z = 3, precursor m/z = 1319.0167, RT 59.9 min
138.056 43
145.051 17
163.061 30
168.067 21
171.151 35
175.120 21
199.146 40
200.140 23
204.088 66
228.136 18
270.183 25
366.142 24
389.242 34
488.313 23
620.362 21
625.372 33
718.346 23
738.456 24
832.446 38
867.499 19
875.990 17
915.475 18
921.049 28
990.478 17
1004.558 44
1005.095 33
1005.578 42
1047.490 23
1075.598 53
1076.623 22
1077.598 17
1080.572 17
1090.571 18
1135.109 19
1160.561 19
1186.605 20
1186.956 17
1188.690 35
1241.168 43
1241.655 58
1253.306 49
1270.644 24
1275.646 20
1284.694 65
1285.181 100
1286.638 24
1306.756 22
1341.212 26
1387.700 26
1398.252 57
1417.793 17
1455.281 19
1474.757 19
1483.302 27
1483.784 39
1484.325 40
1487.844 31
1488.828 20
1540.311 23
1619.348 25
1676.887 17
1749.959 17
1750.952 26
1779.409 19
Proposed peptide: VVAEGFDSANGINISPDDKYIYVADILAHEIHVLEK - 0.99
Modifications: none | Calculated mass: 3954.0051 Da | Error: +5.9 ppm | Matched intensity: 50% | Bonds covered: 23 of 35 | Species: Homo sapiens
Marked peaks: 171.151: a2, 199.146: b2, 200.140: IN-CO internal, 228.136: IN internal, 270.183: b3, 389.242: y3, 488.313: y4, 625.372: y5, 718.346: b7, 738.456: y6, 867.499: y7, 990.478: b10, 1004.558: y8, 1047.490: b11, 1075.598: y9, 1077.598: y18²⁺, 1135.109: y19²⁺, 1160.561: b12, 1188.690: y10, 1241.168: y21²⁺, 1275.646: y22-H2O²⁺, 1284.694: y22²⁺, 1341.212: y23²⁺, 1387.700: b14, 1398.252: y24²⁺, 1474.757: y26-NH3²⁺, 1483.302: y26²⁺, 1487.844: y13, 1540.311: y27²⁺, 1619.348: y29²⁺, 1676.887: y30²⁺, 1749.959: y15, 1750.952: y15+i

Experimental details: The sample comes from Homo sapiens. The digesting enzyme was trypsin. Tandem mass spectra were obtained by HCD.